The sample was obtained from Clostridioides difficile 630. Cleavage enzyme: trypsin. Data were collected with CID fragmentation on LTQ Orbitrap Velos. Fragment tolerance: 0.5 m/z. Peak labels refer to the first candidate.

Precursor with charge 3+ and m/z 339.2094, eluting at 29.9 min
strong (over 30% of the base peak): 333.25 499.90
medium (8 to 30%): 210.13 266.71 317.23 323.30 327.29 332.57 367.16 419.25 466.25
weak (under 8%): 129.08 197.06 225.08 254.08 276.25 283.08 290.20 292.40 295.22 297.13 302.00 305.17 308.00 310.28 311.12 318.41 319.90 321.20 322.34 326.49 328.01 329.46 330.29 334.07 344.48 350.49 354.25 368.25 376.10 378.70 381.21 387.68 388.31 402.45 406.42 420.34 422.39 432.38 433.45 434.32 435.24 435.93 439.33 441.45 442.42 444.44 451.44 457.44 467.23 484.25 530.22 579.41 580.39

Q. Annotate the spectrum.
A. y4(2+) (210.13) | b2-NH3 (225.08) | y5(2+) (266.71) | y6(2+) (323.30) | precursor-H2O(3+) (333.25) | b3-NH3 (354.25) | y7(2+) (387.68) | y4 (419.25) | y4 M+1 (420.34) | b4-H2O (466.25) | b4 (484.25)

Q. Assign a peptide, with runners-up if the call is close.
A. QLEIISGKK
Match probability: 0.99
Lower-ranked matches: nothing close

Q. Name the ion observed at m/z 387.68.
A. The signal at m/z 387.68 corresponds to y7(2+), namely the last 7 residues (EIISGKK), charge 2+.

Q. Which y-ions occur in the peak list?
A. y4, y5, y6 and y7.

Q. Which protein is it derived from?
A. (R)-2-hydroxyisocaproyl-CoA dehydratase alpha subunit (hadB, Q5U924), residues 166 to 174; the same sequence is also encoded elsewhere (other genes: 2).